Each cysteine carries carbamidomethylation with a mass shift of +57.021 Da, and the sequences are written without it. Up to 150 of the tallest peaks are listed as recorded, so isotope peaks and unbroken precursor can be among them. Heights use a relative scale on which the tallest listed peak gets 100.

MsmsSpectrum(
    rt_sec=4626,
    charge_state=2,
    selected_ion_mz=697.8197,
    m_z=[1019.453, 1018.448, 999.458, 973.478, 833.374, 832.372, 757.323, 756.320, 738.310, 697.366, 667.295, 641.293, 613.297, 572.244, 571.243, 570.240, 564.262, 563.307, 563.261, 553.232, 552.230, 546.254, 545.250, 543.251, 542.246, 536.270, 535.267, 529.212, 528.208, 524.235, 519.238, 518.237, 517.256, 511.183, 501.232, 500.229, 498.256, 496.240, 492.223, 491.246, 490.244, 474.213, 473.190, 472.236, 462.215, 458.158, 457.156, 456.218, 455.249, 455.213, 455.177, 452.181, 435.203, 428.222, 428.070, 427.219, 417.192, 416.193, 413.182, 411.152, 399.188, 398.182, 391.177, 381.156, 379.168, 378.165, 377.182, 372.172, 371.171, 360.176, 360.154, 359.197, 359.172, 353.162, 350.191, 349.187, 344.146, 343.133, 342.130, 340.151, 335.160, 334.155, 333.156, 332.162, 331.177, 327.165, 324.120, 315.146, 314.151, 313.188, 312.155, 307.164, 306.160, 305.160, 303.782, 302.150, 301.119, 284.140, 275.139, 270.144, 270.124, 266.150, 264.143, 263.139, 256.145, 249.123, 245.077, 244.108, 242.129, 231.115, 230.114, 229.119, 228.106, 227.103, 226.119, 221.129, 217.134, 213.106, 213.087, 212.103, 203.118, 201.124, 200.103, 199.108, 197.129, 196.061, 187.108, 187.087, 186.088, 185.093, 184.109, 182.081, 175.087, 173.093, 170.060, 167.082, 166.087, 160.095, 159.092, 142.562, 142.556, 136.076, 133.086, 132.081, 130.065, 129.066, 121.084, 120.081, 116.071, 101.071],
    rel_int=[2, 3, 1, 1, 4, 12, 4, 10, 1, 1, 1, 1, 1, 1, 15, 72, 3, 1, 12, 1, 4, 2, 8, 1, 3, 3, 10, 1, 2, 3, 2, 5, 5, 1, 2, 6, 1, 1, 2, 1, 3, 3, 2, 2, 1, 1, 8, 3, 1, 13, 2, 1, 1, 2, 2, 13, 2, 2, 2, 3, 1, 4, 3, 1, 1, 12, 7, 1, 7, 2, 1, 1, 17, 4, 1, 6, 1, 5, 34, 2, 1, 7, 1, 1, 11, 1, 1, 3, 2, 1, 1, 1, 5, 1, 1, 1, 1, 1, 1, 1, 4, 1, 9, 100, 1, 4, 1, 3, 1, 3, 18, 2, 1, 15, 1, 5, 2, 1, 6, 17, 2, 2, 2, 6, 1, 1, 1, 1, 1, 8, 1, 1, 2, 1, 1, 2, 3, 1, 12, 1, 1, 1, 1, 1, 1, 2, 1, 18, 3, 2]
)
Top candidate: GATFWPEDIDPF
Match probability: 99%
Modified residues: none
Elemental formula: C67H87N13O20
Monoisotopic mass: 1393.6190 Da
Backbone bonds with an ion: 7 of 11
Precursor neutral mass: 1393.625 Da
Specificity: one end was not made by the enzyme
Identified fragments: 101.071 a2, 120.081 F immonium, 121.084 F immonium+i, 129.066 b2, 159.092 W immonium, 160.095 W immonium+i, 166.087 y1, 173.093 internal AT, 185.093 internal DP-CO, 199.108 internal PE-CO, 201.124 internal DI-CO, 212.103 b3-H2O, 213.087 internal DP, 213.106 b3-H2O+i, 221.129 internal TF-CO, 227.103 internal PE, 228.106 internal PE+i, 229.119 internal DI, 230.114 b3, 231.115 internal TF-H2O, 245.077 internal ED, 249.123 internal TF, 256.145 internal WP-CO, 263.139 y2, 264.143 y2+i, 284.140 internal WP, 306.160 internal FW-CO, 307.164 internal FW-CO+i, 324.120 internal PED-H2O, 334.155 internal FW, 335.160 internal FW+i, 342.130 internal PED, 343.133 internal PED+i, 344.146 internal DID, 349.187 a4, 350.191 a4+i, 359.172 b4-H2O, 360.154 y3-H2O, 360.176 b4-H2O+i, 377.182 b4, 378.165 y3, 379.168 y3+i, 413.182 internal WPE, 417.192 internal TFW-H2O, 435.203 internal TFW, 455.213 internal PEDI, 456.218 internal PEDI+i, 473.190 internal EDID, 528.208 internal WPED, 529.212 internal WPED+i, 535.267 a5, 536.270 a5+i, 545.250 b5-H2O, 546.254 b5-H2O+i, 563.261 b5, 564.262 b5+i, 570.240 internal PEDID, 571.243 internal PEDID+i, 572.244 internal PEDID+2i, 667.295 internal PEDIDP, 832.372 y7, 833.374 y7+i, 999.458 b9-H2O, 1018.448 y8, 1019.453 y8+i

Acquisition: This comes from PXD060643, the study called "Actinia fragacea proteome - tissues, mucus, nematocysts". The sample comes from Actinia fragacea. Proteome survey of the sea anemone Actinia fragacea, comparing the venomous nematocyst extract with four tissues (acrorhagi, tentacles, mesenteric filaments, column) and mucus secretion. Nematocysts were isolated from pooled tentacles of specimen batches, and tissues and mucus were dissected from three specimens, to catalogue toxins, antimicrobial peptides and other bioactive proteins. The proteins had been digested by trypsin. Run on Q Exactive HF, fragmented with HCD.